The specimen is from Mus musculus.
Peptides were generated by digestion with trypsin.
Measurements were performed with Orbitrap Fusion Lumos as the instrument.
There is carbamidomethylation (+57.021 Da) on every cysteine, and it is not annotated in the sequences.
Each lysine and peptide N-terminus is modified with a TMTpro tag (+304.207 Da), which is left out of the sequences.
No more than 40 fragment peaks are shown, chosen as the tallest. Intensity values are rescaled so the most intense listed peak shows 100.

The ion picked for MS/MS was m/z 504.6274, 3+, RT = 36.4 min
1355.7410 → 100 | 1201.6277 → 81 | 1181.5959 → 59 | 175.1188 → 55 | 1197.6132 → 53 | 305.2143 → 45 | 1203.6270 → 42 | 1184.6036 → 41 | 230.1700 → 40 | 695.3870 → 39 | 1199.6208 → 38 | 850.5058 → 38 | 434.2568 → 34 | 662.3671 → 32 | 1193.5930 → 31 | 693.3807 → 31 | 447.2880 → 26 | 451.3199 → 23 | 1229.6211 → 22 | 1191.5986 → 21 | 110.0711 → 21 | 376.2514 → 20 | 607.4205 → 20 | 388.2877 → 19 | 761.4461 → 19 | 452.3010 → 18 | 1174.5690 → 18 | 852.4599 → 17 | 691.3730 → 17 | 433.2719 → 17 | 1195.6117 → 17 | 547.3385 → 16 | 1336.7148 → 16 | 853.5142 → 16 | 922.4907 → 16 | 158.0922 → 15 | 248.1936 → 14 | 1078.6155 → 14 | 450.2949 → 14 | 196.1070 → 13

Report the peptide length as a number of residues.
The peptide has 7 residues.

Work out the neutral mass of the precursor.
Computed: 1510.860 Da. Method: (m/z − 1.00728) × 3.

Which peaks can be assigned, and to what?
175.1188 y1, 607.4205 y2, 850.5058 y4, 1078.6155 y6, 434.2568 b1, 547.3385 b2, 662.3671 b3, 158.0922 y1-NH3, 305.2143 cleaved tag

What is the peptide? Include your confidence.
EIDNEKR (0.99)

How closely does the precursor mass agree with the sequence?
m/z (calc) = 504.6273; error = +0.2 ppm.

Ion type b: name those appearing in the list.
b1, b2 and b3.